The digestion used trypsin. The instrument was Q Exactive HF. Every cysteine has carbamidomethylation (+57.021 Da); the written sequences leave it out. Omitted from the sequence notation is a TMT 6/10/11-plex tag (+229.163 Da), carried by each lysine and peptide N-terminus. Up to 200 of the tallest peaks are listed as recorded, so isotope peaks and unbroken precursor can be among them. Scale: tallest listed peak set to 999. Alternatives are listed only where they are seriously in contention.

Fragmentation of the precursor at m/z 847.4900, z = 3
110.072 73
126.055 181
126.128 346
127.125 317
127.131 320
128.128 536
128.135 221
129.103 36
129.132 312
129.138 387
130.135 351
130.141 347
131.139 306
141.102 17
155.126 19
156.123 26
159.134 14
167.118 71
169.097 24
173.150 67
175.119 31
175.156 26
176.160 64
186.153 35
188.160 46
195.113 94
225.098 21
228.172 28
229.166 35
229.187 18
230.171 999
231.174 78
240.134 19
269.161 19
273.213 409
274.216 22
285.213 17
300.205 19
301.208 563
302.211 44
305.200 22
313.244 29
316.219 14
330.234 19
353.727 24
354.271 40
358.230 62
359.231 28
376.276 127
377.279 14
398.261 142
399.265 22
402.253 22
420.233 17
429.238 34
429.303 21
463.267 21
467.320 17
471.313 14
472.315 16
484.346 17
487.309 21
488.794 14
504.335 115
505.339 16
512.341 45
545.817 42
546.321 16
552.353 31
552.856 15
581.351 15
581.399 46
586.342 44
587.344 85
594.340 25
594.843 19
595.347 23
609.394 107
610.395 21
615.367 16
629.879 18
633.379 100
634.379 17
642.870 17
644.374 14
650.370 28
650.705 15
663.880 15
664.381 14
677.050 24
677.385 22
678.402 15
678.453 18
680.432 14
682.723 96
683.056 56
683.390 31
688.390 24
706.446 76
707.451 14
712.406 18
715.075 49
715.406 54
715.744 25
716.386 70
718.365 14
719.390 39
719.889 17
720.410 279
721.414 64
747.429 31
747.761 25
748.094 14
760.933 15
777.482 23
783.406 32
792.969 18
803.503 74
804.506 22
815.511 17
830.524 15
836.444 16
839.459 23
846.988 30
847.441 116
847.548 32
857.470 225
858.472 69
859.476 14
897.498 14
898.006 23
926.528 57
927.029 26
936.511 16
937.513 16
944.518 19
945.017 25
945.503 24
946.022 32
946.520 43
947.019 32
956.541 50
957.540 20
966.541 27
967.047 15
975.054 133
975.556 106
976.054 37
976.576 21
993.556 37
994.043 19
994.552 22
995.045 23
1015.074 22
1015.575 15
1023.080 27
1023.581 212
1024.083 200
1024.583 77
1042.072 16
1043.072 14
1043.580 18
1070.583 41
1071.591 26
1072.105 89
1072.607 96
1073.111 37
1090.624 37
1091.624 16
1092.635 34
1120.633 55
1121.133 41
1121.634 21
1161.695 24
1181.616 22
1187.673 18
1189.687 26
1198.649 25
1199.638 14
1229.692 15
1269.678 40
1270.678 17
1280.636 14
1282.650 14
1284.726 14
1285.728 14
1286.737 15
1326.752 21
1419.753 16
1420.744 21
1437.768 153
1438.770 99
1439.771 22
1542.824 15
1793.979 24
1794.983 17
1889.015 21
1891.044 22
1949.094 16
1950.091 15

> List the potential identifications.
APPPPGKPAAQNVHSEQK
Confidence: 99%

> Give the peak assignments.
376.276 → y1 +K
504.335 → y2 +Q
633.379 → y3 +E
720.410 → y4 +S
857.470 → y5 +H
429.238 → y5^2+
956.541 → y6 +V
1070.583 → y7 +N
1198.649 → y8 +Q
1269.678 → y9 +A
1437.768 → y11 +PA
719.390 → y11^2+
926.528 → y13^2+ +GK
1949.094 → y14 +P
975.054 → y14^2+
1023.581 → y15^2+ +P
682.723 → y15^3+
1072.105 → y16^2+ +P
715.075 → y16^3+
1120.633 → y17^2+ +P
747.429 → y17^3+
301.208 → b1 +A
398.261 → b2 +P
552.353 → b7^2+
792.969 → b12^2+
487.309 → y2-NH3
615.367 → y3-H2O
839.459 → y5-H2O
420.233 → y5-H2O^2+
1181.616 → y8-NH3
1419.753 → y11-H2O
1420.744 → y11-NH3
966.541 → y14-NH3^2+
1015.074 → y15-NH3^2+
273.213 → a1
467.320 → a3
141.102 → int PA-CO
167.118 → int PP-CO
169.097 → int PA
195.113 → int PP
225.098 → int HS
240.134 → int PAA
512.341 → int PGK
609.394 → int PPGK
680.432 → int PGKPA
706.446 → int PPPGK
777.482 → int PPGKPA
803.503 → int PPPPGK
110.072 → imm H
230.171 → tag ion
126.128 → reporter ion
127.125 → reporter ion
127.131 → reporter ion
128.128 → reporter ion
128.135 → reporter ion
129.132 → reporter ion
129.138 → reporter ion
130.135 → reporter ion
130.141 → reporter ion
131.139 → reporter ion
231.174 → tag ion M+1
274.216 → a1 M+1
302.211 → b1 M+1
377.279 → y1 M+1
399.265 → b2 M+1
505.339 → y2 M+1
552.856 → b7^2+ M+1
610.395 → int PPGK M+1
634.379 → y3 M+1
683.056 → y15^3+ M+1
683.390 → y15^3+ M+2
707.451 → int PPPGK M+1
715.406 → y16^3+ M+1
715.744 → y16^3+ M+2
719.889 → y11^2+ M+1
721.414 → y4 M+1
747.761 → y17^3+ M+1
748.094 → y17^3+ M+2
804.506 → int PPPPGK M+1
858.472 → y5 M+1
859.476 → y5 M+2
927.029 → y13^2+ M+1
957.540 → y6 M+1
967.047 → y14-NH3^2+ M+1
975.556 → y14^2+ M+1
976.054 → y14^2+ M+2
1015.575 → y15-NH3^2+ M+1
1024.083 → y15^2+ M+1
1024.583 → y15^2+ M+2
1071.591 → y7 M+1
1072.607 → y16^2+ M+1
1073.111 → y16^2+ M+2
1121.133 → y17^2+ M+1
1121.634 → y17^2+ M+2
1270.678 → y9 M+1
1438.770 → y11 M+1
1439.771 → y11 M+2
1950.091 → y14 M+1